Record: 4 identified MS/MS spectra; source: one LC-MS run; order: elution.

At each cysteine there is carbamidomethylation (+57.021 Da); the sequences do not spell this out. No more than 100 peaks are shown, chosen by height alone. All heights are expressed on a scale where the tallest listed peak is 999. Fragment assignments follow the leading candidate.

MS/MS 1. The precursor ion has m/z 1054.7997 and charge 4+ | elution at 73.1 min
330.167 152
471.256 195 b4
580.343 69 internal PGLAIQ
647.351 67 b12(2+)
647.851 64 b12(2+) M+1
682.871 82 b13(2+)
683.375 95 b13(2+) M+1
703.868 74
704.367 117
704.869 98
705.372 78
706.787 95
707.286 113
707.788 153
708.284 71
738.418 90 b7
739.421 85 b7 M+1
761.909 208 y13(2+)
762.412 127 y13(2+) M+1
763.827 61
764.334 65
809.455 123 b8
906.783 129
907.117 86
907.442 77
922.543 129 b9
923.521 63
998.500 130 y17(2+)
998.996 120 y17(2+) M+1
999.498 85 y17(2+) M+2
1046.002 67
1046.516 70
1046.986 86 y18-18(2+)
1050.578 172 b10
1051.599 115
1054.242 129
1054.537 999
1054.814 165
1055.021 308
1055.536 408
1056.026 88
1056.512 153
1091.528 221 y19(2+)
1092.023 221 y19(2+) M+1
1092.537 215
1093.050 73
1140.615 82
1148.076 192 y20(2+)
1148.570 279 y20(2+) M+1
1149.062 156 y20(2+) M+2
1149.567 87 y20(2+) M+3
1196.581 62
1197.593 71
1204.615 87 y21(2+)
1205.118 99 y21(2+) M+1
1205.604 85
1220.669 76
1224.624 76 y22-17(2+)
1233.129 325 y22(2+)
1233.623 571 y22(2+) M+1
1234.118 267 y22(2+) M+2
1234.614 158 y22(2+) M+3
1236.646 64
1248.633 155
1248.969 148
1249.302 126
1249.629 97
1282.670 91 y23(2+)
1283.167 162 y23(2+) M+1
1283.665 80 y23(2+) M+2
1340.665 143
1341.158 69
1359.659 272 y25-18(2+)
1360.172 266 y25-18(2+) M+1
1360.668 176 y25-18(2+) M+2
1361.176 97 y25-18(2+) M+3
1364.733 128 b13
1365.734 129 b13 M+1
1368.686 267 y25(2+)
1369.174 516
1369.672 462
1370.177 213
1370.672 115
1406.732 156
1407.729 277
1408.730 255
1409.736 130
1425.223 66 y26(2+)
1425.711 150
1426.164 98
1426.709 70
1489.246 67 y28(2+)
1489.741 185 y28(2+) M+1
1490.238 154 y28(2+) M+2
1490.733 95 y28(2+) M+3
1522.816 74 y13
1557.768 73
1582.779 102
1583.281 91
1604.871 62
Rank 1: KDNLPGLAIQWGAIGDVGLLADTQEDHRELEVGGTLQQR as its M+3 isotope
How sure: 0.98
Alternative assignments: nothing close
Theoretical neutral mass: 4212.1563 Da
Cleavages seen: 16 of 38
Taxon: Psylliodes chrysocephalus

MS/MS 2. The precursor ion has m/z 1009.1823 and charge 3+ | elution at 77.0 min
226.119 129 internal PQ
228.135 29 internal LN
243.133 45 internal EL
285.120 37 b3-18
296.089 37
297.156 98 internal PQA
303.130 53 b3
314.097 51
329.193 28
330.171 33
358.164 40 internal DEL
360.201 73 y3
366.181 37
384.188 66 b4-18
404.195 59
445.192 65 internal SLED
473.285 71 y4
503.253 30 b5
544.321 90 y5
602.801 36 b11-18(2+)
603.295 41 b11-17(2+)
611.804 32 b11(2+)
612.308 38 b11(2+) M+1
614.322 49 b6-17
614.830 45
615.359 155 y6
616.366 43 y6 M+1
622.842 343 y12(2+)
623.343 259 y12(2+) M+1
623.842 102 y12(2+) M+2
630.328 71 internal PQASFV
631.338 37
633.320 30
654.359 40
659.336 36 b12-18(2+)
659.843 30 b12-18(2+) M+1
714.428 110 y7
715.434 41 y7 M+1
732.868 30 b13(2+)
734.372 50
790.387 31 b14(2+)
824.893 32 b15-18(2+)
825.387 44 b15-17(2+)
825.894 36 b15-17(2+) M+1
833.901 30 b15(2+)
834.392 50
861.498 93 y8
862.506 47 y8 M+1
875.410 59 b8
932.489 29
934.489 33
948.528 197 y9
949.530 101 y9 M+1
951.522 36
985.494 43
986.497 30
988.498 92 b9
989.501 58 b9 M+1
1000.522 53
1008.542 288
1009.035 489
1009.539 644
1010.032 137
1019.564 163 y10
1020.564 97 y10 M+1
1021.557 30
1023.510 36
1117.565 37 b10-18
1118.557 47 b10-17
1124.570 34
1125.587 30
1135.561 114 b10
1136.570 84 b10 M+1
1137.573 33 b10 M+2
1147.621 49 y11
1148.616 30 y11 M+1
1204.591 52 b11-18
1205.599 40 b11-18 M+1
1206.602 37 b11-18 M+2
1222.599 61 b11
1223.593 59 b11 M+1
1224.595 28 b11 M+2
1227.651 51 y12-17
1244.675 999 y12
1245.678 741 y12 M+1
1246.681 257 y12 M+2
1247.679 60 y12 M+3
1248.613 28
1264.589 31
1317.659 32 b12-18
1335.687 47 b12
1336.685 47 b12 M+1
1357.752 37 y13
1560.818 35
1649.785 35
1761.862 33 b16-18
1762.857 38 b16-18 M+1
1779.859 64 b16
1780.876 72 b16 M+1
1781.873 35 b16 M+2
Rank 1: SNTVTKDELFSLEDSLPQASFVAALNAR as its M+2 isotope
How sure: 0.99
Alternative assignments: nothing close
Theoretical neutral mass: 3022.5247 Da
Cleavages seen: 20 of 27
Taxon: Psylliodes chrysocephalus

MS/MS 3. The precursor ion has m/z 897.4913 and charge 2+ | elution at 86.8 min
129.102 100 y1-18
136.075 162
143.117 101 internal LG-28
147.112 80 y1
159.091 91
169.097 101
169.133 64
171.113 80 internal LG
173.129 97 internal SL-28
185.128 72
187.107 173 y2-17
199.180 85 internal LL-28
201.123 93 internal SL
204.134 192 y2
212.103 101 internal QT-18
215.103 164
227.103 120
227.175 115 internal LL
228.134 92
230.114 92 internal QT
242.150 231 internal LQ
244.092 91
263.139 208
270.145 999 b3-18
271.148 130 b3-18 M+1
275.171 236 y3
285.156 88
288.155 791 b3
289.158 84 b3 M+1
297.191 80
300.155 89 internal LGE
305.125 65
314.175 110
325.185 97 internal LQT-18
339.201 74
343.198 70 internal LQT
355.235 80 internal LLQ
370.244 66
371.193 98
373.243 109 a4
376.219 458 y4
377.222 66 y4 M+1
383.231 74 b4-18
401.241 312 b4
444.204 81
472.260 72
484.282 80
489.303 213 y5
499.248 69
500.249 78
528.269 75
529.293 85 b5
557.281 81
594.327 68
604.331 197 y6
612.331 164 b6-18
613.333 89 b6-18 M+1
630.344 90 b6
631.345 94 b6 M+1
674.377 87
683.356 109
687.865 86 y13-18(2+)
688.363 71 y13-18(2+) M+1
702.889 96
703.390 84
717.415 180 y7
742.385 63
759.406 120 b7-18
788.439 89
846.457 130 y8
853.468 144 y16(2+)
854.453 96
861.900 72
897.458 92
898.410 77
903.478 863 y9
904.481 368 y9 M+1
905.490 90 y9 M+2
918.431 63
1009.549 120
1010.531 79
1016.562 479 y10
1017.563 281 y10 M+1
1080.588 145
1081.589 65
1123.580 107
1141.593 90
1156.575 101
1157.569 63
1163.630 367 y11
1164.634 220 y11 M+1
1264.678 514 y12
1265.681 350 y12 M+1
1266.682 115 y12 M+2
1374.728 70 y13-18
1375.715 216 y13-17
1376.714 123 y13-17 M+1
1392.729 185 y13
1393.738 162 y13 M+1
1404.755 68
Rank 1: SSLLQTFLGELDITAGK as its M+1 isotope
How sure: 0.99
Alternative assignments: nothing close
Theoretical neutral mass: 1791.9618 Da
Cleavages seen: 15 of 16
Taxon: Psylliodes chrysocephalus

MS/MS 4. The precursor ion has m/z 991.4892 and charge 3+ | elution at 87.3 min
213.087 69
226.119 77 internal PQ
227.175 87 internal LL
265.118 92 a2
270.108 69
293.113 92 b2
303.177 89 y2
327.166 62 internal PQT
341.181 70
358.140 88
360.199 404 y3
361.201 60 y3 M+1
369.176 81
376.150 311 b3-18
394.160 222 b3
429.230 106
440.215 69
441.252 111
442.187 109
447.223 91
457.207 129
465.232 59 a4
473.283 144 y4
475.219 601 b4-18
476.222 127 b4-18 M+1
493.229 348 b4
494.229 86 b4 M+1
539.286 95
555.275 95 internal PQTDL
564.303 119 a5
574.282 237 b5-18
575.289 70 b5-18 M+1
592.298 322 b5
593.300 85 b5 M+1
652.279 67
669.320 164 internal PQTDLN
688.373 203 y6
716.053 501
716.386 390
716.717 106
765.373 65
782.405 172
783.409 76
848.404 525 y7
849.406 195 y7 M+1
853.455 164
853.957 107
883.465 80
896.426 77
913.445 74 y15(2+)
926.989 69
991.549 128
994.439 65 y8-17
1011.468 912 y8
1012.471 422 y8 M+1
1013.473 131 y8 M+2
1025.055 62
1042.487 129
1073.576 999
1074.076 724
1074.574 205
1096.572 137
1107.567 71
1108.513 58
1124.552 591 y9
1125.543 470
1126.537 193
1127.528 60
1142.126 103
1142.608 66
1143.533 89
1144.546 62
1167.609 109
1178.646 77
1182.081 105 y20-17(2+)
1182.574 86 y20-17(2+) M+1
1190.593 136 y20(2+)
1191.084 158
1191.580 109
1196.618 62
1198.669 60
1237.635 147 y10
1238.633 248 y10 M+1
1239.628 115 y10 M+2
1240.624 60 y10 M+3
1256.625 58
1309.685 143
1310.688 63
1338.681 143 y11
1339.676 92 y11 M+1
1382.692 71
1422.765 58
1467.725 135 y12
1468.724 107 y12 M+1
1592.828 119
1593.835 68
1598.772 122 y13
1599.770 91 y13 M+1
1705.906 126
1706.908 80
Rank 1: EYTVVPQTDLNLMETLLYCNTIGQR as its M+1 isotope
How sure: 0.99
Alternative assignments: nothing close
Theoretical neutral mass: 2970.4467 Da
Cleavages seen: 16 of 24
Taxon: Psylliodes chrysocephalus

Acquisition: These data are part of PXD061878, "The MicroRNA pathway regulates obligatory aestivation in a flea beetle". Material from Psylliodes chrysocephalus was analysed. The protease here was trypsin. Setup: Q Exactive, HCD.